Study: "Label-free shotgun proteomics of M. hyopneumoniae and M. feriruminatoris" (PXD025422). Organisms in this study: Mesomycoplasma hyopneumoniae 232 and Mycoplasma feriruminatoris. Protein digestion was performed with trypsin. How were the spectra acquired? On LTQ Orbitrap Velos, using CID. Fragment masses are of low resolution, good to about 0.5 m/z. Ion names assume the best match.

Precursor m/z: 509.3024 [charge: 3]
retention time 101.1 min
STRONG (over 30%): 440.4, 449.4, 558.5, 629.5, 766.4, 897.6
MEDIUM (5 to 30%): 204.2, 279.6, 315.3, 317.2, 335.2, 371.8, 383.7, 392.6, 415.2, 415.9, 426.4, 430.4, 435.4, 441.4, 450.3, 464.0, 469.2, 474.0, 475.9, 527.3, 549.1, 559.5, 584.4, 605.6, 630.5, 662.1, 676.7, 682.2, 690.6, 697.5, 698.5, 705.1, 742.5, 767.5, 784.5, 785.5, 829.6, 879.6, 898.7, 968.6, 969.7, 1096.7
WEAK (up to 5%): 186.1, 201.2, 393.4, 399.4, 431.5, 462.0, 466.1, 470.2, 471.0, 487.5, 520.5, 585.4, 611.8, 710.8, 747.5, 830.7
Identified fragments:
204.2: y2
315.3: y7++
317.2: y3
371.8: y8++
399.4: b4
415.2: y9++
430.4: y4
440.4: b9-H2O++
449.4: b9++
475.9: b10-H2O++
487.5: y5
520.5: b11++
527.3: b5
549.1: b12++
558.5: y6
559.5: y6 13C
584.4: b6
585.4: b6 13C
605.6: b13++
629.5: y7
630.5: y7 13C
662.1: b14++
690.6: b15++
697.5: b7
698.5: b7 13C
742.5: y8
766.4: b8-H2O
767.5: b8-H2O 13C
784.5: b8
785.5: b8 13C
829.6: y9
830.7: y9 13C
879.6: b9-H2O
897.6: b9
898.7: b9 13C
968.6: b10
969.7: b10 13C
1096.7: b12
Possible peptides:
* VGELQGLSLAAGLLGK 99%
Precursor error: -1.4 ppm | Backbone bonds with an ion: 12 of 15 | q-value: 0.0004 | Protein match: 46 kDa surface antigen (p46, P0C0J7) | Location: 160-175